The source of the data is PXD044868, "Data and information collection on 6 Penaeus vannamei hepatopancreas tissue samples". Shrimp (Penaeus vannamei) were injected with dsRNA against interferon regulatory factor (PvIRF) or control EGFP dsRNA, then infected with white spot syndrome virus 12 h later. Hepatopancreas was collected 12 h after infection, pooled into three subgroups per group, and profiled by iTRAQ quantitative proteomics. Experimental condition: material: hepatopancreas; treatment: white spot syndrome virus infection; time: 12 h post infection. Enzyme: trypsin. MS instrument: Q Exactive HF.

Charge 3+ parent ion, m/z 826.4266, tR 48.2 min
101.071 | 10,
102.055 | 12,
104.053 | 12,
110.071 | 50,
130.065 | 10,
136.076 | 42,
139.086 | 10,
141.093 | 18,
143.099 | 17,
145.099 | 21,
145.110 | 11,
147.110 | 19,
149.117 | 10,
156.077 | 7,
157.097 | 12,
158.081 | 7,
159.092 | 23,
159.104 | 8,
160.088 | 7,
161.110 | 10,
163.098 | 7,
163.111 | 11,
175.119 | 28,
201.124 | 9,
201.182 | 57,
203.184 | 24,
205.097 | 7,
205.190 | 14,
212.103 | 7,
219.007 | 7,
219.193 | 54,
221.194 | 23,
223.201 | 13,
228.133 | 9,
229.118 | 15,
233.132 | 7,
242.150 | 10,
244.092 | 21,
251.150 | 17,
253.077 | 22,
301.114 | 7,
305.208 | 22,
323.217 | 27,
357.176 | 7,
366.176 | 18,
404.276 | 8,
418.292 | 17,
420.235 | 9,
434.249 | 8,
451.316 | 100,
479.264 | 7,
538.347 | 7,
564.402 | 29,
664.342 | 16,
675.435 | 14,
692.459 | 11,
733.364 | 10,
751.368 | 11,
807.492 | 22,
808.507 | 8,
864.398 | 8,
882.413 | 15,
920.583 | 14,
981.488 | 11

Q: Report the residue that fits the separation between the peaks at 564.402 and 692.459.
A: Peak-to-peak difference 128.057; matches glutamine (Q), residue mass 128.059.

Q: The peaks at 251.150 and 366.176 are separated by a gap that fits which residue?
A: The spacing of 115.026 matches aspartate (D), whose residue mass is 115.027.

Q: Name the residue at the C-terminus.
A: It is lysine (K).

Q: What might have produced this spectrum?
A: LHDINASMVEDQGFLDQLK(itraq8) (prob. 99%)

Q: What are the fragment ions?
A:
y1	451.32
Imm-H	110.07
y2	564.40
y4	807.49
b3	366.18
b2	251.15
b6	664.34
b8	882.41
y3-NH3	675.44
y5	920.58
Imm-M	104.05
Imm-E	102.06
b7	751.37
y3	692.46
b9	981.49
Imm-Q	101.07
b7-H2O	733.36
b8-H2O	864.40
internal LDQ	357.18
internal DQG	301.11
b4	479.26

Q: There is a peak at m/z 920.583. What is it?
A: It is y5 at m/z 920.583: the last 5 residues (LDQLK), charge 1+.

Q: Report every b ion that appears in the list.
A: b2, b3, b4, b6, b7, b8 and b9.

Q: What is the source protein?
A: AP complex subunit beta (C7M84_024422, A0A3R7PTT3), residues 148 to 166.

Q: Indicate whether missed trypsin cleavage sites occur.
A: None.